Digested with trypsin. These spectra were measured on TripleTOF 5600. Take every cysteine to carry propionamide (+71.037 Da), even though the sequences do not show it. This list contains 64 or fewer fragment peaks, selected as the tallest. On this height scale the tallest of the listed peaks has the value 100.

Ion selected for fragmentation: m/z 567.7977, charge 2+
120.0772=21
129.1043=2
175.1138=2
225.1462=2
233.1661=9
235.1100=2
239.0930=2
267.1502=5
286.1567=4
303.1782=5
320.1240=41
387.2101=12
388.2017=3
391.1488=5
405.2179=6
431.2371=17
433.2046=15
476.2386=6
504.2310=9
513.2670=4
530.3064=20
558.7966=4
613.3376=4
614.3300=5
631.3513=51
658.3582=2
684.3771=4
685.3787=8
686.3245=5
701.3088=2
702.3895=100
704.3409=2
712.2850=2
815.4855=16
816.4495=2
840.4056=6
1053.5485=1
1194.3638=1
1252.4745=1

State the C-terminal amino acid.
Arginine (R)

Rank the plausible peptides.
GDFIATVQQR
P(correct): 99%
Lower-ranked matches: none

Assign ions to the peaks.
303.1782 y2, 320.1240 b3, 431.2371 y3, 433.2046 b4, 530.3064 y4, 558.7966 precursor-H2O++, 613.3376 y5-H2O, 614.3300 y5-NH3, 631.3513 y5, 684.3771 y6-H2O, 702.3895 y6

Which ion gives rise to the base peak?
Ion y6 is the peak at m/z 702.3895: the last 6 residues (ATVQQR), charge 1+.